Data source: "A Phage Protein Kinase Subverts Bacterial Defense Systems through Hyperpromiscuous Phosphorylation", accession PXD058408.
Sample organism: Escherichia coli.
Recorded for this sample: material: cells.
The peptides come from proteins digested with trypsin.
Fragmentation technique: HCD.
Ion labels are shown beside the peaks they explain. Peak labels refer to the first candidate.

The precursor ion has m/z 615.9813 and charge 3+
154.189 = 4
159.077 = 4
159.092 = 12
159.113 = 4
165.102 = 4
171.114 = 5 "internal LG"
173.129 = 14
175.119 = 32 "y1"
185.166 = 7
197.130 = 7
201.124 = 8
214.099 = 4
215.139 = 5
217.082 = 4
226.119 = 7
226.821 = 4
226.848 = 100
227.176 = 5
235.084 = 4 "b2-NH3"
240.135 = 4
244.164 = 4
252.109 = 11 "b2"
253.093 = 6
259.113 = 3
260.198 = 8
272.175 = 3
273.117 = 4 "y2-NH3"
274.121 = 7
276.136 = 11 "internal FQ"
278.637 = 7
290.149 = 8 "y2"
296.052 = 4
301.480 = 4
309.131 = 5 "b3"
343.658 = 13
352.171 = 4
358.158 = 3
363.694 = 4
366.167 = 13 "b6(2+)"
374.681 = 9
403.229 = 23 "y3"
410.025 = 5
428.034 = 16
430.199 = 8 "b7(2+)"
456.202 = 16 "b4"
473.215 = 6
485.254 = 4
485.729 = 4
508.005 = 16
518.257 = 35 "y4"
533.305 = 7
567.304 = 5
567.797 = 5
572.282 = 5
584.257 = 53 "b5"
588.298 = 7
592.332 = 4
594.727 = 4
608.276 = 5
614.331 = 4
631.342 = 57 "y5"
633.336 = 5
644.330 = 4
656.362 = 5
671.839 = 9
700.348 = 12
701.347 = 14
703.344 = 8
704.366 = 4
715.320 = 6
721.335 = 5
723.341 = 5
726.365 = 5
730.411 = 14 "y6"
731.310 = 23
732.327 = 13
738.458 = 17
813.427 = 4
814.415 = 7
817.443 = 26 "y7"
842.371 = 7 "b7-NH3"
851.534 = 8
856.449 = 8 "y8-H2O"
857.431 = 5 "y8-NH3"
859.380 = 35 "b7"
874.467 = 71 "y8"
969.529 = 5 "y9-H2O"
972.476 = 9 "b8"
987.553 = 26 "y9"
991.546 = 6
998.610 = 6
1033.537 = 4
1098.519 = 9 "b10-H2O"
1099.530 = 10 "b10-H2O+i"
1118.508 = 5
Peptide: NHGFQFQLGSVIDIDR [very high]
Calculated mass: 1844.9169 Da; Mass error: +2.8 ppm; Bonds covered: 14 of 15; Protein: Type II NADH:quinone oxidoreductase (ndh, P00393); Residues: 74-89; Residues whose order the peaks leave open: N1-H2